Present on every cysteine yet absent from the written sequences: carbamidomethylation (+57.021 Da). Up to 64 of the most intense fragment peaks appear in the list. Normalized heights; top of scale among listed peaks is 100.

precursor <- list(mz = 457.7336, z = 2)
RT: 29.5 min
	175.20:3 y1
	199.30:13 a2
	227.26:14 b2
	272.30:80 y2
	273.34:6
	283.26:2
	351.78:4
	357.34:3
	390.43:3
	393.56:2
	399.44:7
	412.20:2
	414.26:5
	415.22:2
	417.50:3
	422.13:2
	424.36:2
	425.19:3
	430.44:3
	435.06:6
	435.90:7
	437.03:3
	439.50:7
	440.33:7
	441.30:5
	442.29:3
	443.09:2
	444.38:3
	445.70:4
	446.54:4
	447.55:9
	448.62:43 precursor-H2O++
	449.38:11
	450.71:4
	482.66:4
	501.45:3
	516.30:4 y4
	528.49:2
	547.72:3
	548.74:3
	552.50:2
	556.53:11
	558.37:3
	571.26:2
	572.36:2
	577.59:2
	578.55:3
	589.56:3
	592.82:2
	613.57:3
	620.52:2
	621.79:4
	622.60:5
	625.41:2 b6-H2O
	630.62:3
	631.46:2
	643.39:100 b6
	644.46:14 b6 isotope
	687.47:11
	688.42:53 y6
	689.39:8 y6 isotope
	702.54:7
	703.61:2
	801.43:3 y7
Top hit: LLGDEDPR
Posterior probability: 0.99
Molecular formula: C38H63N11O15; Theoretical neutral mass: 913.4505 Da; Explained intensity: 61%; Backbone bonds with an ion: 5 of 7; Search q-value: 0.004; Source protein: Huntingtin (Htt, P42859); Taxon: Mus musculus; Peptide ends: one end was not made by the enzyme; Residues the ladder does not order: G3-D4, E5-D6

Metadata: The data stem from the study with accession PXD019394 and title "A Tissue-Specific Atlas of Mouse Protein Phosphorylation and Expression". The sample comes from Mus musculus. Recorded for this sample: run type: fraction series; material: brain; extract: whole proteome, in-gel tryptic digest; fraction: 2. Digest: trypsin. Note that the data were acquired on LTQ Orbitrap with CID fragmentation. Expect fragment mass errors of up to 0.5 m/z.